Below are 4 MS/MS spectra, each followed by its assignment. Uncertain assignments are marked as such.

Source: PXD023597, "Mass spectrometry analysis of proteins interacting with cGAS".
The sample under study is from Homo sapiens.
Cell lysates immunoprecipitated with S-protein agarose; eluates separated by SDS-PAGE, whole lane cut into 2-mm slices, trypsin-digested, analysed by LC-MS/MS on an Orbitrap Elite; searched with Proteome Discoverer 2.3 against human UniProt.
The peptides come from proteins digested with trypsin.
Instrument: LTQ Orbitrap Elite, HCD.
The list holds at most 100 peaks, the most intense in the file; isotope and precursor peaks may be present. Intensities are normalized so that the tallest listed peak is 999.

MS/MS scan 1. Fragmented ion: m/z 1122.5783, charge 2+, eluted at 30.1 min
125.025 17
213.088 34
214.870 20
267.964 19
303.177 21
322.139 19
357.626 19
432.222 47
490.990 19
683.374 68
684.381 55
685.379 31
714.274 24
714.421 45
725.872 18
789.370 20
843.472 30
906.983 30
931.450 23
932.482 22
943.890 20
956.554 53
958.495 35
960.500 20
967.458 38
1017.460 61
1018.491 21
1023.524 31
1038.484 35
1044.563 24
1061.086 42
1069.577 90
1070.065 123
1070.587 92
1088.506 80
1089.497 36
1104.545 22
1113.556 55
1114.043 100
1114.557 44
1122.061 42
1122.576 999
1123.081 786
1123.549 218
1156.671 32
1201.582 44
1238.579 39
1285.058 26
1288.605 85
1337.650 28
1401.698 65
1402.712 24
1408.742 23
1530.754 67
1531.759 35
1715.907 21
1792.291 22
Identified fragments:
303.177,y3 +GAR
432.222,y4 +E
1017.460,y10
1088.506,y11 +A
1201.582,y12 +L
1288.605,y13 +S
1401.698,y14 +L
1530.754,y15 +E
958.495,y18(2+) +SLK(+57.02)
714.421,b6
843.472,b7 +E
956.554,b8 +L
1156.671,b10 +SL
906.983,b17(2+)
1113.556,p-H2O(2+)
1114.043,p-NH3(2+)
1402.712,y14 13C
1531.759,y15 13C
Leading candidate: AKESLK(+57.02)ELSLAGNELGDEGAR
Probability correct: 0.35

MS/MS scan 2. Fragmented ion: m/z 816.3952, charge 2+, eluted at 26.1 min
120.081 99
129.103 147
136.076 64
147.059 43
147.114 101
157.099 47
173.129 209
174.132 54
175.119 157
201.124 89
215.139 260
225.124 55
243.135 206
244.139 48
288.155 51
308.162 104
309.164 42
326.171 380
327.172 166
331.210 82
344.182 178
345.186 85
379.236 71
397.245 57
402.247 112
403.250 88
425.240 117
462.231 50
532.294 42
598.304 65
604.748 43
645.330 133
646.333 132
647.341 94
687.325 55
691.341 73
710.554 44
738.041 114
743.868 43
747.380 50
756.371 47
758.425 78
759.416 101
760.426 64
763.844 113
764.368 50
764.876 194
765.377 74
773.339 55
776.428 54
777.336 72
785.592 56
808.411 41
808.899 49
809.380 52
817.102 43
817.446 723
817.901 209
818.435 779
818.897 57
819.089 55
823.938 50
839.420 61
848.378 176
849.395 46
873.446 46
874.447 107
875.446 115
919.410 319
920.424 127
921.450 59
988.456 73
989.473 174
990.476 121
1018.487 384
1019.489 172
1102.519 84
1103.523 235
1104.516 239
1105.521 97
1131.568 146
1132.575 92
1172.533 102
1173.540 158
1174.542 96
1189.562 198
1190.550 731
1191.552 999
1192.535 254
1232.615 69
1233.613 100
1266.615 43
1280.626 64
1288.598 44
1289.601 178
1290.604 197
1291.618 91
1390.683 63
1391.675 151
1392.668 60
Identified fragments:
175.119,y1 +R
331.210,y3 +GV
402.247,y4 +A
645.330,y6 +NE
758.425,y7 +I
873.446,y8 +D
988.456,y9 +N(+0.98)
1102.519,y10 +N
1189.562,y11 +S
1288.598,y12 +V
243.135,b2 +EL
344.182,b3 +T
1172.533,y11-NH3
225.124,b2-H2O
326.171,b3-H2O
425.240,b4-H2O
215.139,a2
288.155,int TVS
244.139,b2 13C
327.172,b3-H2O 13C
345.186,b3 13C
Leading candidate: ELTVSNN(+0.98)DINEAGVR
Probability correct: 0.95
Other possibilities: ELTVSN(+0.98)NDINEAGVR (confidence 0.05)
Too few site-determining ions to place the modification firmly.
Calculated monoisotopic mass: 1630.7798 Da
Intensity explained: 20%
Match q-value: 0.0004
Protein match: Ribonuclease inhibitor (RNH1, P13489)
Stretches of unproven order: E1-L2, N10-E11, G13-V14

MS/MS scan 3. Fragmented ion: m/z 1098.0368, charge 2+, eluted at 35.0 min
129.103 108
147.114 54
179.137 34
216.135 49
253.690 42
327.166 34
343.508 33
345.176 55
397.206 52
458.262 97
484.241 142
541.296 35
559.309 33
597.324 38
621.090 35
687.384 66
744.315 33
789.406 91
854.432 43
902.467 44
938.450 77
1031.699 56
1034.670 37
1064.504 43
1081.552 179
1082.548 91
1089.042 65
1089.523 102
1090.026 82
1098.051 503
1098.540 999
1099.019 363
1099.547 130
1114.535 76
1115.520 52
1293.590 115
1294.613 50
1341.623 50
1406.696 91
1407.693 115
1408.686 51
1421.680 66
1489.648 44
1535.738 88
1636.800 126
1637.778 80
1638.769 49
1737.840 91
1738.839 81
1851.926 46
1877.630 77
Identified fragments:
147.114,y1 +K
397.206,y3 +SY
484.241,y4 +S
597.324,y5 +I
854.432,y7 +EQ
1081.552,y9 +NI
1293.590,y11 +DN(-17.03)
1406.696,y12 +I
1535.738,y13 +E
1636.800,y14 +T
1737.840,y15 +T
216.135,b2 +SK
345.176,b3 +E
458.262,b4 +L
559.309,b5 +T
789.406,b7 +TE
902.467,b8 +I
1114.535,b10 +DN(-17.03)
129.103,y1-H2O
327.166,b3-H2O
541.296,b5-H2O
1089.042,p-H2O(2+)
1089.523,p-NH3(2+)
1082.548,y9 13C
1090.026,p-NH3(2+) 13C
1407.693,y12 13C
1408.686,y12 13C2
1738.839,y15 13C
Leading candidate: SKELTTEIDN(-17.03)NIEQISSYK
Probability correct: 0.60
Other possibilities: SKELTTEIDNN(-17.03)IEQISSYK (confidence 0.10)
Too few site-determining ions to place the modification firmly.

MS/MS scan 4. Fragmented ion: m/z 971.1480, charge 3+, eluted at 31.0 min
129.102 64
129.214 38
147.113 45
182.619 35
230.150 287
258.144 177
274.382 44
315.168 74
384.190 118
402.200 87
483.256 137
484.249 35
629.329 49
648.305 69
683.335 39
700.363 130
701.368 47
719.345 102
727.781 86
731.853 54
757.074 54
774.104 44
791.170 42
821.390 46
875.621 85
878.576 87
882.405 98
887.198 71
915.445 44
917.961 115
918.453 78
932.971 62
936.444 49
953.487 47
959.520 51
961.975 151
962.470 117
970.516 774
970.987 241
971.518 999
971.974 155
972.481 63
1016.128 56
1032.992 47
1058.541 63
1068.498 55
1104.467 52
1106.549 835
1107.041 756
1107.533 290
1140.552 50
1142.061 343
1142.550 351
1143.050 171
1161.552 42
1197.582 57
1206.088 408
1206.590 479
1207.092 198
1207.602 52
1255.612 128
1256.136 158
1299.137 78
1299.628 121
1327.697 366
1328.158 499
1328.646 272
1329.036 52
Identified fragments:
648.305,y8
719.345,y9 +A
882.405,y10 +Y
1068.498,y12 +SV
932.971,y21(2+)
1106.549,y24(2+) +PSY
1142.061,y25(2+) +A
1206.088,y26(2+) +Q
1255.612,y27(2+) +V
1299.137,y28(2+) +S
258.144,b2 +(+57.02)-SL
315.168,b3 +G
402.200,b4 +S
629.329,b6 +VQ
700.363,b7 +A
1197.582,y26-NH3(2+)
384.190,b4-H2O
483.256,b5-H2O
683.335,b7-NH3
230.150,a2
701.368,b7 13C
1107.041,y24(2+) 13C
1107.533,y24(2+) 13C2
1206.590,y26(2+) 13C
1207.092,y26(2+) 13C2
1207.602,y26(2+) 13C3
1299.628,y28(2+) 13C
Leading candidate: (+57.02)-SLGSVQAPSYGARPVSSAASVYAGAGGSGSR
Probability correct: 0.35